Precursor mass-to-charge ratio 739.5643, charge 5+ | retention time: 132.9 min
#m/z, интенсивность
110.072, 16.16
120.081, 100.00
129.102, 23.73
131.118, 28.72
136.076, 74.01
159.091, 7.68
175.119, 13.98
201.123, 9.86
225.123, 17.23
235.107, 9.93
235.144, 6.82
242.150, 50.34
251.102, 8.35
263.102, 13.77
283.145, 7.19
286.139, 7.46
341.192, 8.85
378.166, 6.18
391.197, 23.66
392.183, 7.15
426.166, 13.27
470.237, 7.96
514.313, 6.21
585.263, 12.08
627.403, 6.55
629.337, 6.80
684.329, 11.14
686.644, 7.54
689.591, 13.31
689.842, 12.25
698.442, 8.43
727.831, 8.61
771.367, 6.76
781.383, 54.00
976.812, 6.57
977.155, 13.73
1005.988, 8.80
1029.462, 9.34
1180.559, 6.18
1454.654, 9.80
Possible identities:
* LQFDYVDLYLIHYPM(ox)ALKPGEENFPVDEHGK (highly likely)
Modifications: oxidation on M15
Molecular formula: C172H249N39O50S
Theoretical neutral mass: 3692.7861 Da
Intensity explained: 72%
Protein match: Aldo-keto reductase family 1 member C21 (Akr1c21, Q91WR5)
Residues: 106-136
Measured neutral mass: 3692.785 Da
Residues the ladder does not order: L1-Q2, F3-V6, D7-Y13, P14-K18, P19-F24, H29-K31
Annotation: 120.081 immonium F | 136.076 immonium Y | 781.383 y7 | 242.150 b2 | 129.102 y1-H2O | 391.197 y7^2+ | 225.123 b2-NH3 | 110.072 immonium H | 263.102 int. FD | 426.166 int. FDY | 585.263 y5 | 684.329 y6 | 235.107 int. FD-CO | 1454.654 y13 | 341.192 y3 | 1005.988 y18^2+ | 727.831 y13^2+ | 470.237 y4 | 392.183 int. DLY | 976.812 y25^3+ | 378.166 int. DYV

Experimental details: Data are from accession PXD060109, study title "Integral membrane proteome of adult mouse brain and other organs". This one is from Mus musculus. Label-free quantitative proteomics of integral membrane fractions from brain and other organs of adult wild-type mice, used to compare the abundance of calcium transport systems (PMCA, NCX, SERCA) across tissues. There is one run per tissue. Recorded for this sample: genotype: wild type; material: kidney; extract: integral membrane fraction (carbonate-extracted); time: adult. The proteins were cleaved with trypsin.